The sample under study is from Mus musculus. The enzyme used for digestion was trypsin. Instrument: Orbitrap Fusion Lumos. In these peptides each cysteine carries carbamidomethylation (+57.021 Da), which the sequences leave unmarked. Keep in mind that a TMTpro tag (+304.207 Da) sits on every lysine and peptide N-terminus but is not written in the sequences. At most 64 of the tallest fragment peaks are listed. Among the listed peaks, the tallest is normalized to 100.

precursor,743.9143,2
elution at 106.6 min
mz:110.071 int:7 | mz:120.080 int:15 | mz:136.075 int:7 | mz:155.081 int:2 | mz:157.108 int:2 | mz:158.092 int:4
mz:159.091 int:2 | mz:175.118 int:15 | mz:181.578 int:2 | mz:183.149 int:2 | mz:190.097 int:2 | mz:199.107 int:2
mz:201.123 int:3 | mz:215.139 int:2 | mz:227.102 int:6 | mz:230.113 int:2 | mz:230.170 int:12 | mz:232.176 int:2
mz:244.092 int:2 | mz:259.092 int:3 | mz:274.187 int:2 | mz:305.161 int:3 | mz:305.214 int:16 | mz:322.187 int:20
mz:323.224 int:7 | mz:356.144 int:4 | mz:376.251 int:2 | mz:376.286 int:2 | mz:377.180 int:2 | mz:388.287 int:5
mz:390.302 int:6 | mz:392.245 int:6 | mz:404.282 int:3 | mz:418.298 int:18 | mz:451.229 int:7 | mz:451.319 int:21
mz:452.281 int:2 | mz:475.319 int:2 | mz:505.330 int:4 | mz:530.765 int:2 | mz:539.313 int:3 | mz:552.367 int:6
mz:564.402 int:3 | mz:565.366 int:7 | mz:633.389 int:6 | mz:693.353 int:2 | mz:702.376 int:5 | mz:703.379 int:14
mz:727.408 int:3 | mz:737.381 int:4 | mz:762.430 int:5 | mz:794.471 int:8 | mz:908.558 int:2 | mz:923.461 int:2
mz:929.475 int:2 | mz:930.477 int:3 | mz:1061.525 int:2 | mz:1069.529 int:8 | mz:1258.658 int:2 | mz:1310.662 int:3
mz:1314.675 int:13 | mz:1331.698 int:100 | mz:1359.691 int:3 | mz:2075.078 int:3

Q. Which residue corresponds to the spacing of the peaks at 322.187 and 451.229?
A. The interval measures 129.042 and matches glutamate (E), residue mass 129.043.

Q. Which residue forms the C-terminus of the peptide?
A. R (arginine).

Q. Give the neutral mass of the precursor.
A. Evaluating 2 × (m/z − 1.00728) gives 1485.814 Da.

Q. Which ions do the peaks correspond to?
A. 175.118 is y1 +R | 322.187 is y2 +F | 451.229 is y3 +E | 693.353 is y5 +LE | 1069.529 is y8 +FTQ | 418.298 is b1 +I | 565.366 is b2 +F | 794.471 is b4 +TQ | 157.108 is y1-H2O | 158.092 is y1-NH3 | 305.161 is y2-NH3 | 390.302 is a1 | 377.180 is int(FTQ) | 120.080 is immonium F | 305.214 is tag ion

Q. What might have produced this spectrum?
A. IFTQLEEFR 99%